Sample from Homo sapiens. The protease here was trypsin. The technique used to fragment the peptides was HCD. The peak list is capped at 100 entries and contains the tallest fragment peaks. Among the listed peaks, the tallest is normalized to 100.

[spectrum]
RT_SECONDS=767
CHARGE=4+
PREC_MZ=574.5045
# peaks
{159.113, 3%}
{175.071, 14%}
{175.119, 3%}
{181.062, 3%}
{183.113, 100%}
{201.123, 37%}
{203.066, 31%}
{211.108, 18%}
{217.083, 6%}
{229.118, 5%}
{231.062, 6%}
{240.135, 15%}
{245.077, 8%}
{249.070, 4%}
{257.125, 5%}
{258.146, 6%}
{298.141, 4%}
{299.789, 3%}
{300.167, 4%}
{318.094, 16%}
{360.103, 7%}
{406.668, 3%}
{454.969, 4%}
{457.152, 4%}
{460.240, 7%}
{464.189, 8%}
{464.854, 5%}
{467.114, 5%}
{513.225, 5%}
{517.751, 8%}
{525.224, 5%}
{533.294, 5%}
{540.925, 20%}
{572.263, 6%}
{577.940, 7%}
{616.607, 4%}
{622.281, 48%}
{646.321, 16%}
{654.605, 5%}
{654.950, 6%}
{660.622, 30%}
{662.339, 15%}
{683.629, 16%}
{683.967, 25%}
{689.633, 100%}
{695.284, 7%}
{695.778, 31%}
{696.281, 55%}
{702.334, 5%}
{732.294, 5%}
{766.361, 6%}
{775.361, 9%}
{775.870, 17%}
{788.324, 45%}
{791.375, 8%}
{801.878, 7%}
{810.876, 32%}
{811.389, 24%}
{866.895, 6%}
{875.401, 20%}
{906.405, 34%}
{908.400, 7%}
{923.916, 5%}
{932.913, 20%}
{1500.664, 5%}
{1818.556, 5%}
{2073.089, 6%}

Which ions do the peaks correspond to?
[(533.294, "y4"), (662.339, "y5 +E"), (791.375, "y6 +E"), (460.240, "y7 2+ +K"), (517.751, "y8 2+ +D"), (646.321, "y10 2+ +KE"), (775.361, "y12 2+ +EE"), (810.876, "y13 2+ +A"), (540.925, "y13 3+"), (875.401, "y14 2+ +E"), (932.913, "y15 2+ +D"), (622.281, "y15 3+"), (660.622, "y16 3+ +D"), (689.633, "y17 3+ +S"), (229.118, "b2 +EV"), (258.146, "y2-H2O"), (702.334, "y11-NH3 2+"), (766.361, "y12-H2O 2+"), (801.878, "y13-H2O 2+"), (866.895, "y14-NH3 2+"), (923.916, "y15-H2O 2+"), (211.108, "b2-H2O"), (298.141, "b3-H2O"), (201.123, "a2"), (175.071, "int(SD-CO)"), (203.066, "int(SD)"), (217.083, "int(DE-CO)"), (231.062, "int(DD)"), (245.077, "int(DE)"), (318.094, "int(SDD)"), (360.103, "int(DDE)")]

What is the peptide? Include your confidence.
#1 EVSDDEAEEKEDKEEEKEK (0.99)

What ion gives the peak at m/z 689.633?
The ion y17 3+ gives the peak at m/z 689.633; it corresponds to the last 17 residues (SDDEAEEKEDKEEEKEK), charge 3+.